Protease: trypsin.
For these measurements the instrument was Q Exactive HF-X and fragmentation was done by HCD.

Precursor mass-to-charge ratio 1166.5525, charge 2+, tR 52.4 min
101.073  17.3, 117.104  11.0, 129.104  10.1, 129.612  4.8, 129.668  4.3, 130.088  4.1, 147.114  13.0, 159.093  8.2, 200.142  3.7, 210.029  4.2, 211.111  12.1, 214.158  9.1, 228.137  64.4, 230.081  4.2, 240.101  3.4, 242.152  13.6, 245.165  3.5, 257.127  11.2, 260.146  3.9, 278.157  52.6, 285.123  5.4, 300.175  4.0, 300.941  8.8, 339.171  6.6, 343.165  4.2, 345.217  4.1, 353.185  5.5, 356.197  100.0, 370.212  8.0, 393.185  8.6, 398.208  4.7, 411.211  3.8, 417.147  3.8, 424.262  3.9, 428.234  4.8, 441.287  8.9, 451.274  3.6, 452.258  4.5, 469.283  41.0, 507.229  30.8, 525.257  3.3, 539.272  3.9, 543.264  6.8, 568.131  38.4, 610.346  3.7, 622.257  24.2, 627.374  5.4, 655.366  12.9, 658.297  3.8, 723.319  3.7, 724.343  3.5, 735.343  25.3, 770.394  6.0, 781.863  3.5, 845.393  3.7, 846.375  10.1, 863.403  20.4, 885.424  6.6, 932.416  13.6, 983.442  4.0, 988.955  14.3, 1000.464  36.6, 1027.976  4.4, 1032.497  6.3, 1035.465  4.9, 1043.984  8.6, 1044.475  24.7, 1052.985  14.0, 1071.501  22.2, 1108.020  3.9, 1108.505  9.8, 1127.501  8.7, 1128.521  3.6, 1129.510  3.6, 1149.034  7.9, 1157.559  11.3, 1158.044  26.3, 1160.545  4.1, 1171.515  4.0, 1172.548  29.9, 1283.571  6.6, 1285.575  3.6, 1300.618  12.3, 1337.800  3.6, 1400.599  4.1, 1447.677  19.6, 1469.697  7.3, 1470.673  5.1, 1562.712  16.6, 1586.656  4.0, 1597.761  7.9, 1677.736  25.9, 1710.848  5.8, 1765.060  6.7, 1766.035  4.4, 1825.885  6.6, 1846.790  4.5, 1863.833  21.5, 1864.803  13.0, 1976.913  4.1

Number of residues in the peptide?
It has 19 residues.

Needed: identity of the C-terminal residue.
It is lysine (K).

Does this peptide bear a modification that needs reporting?
No modifications to list.

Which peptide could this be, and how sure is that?
VQQLWDDFQTAHQLDNDMK (confident, 99%)

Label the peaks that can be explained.
147.114 -> y1, 278.157 -> y2, 393.185 -> y3, 507.229 -> y4, 622.257 -> y5, 735.343 -> y6, 863.403 -> y7, 1000.464 -> y8, 1071.501 -> y9, 1172.548 -> y10, 1300.618 -> y11, 1447.677 -> y12, 724.343 -> y12++, 1562.712 -> y13, 781.863 -> y13++, 1677.736 -> y14, 1863.833 -> y15, 932.416 -> y15++, 1976.913 -> y16, 988.955 -> y16++, 1052.985 -> y17++, 228.137 -> b2, 356.197 -> b3, 469.283 -> b4, 655.366 -> b5, 770.394 -> b6, 885.424 -> b7, 1032.497 -> b8, 1160.545 -> b9, 1469.697 -> b12, 1597.761 -> b13, 1710.848 -> b14, 1825.885 -> b15, 1027.976 -> b17++, 129.104 -> y1-H2O, 130.088 -> y1-NH3, 260.146 -> y2-H2O, 845.393 -> y7-H2O, 846.375 -> y7-NH3, 983.442 -> y8-NH3, 1283.571 -> y11-NH3, 1846.790 -> y15-NH3, 1043.984 -> y17-H2O++, 1044.475 -> y17-NH3++, 1108.020 -> y18-H2O++, 1108.505 -> y18-NH3++, 211.111 -> b2-NH3, 339.171 -> b3-NH3, 451.274 -> b4-H2O, 452.258 -> b4-NH3, 200.142 -> a2, 441.287 -> a4, 1158.044 -> p-NH3++, 214.158 -> QL-CO internal, 230.081 -> DN internal, 242.152 -> QL internal, 257.127 -> QQ internal, 300.175 -> LW internal, 343.165 -> LDN internal, 370.212 -> QQL internal, 417.147 -> WDD internal, 428.234 -> QLW internal, 543.264 -> QLWD internal, 101.073 -> immonium Q, 159.093 -> immonium W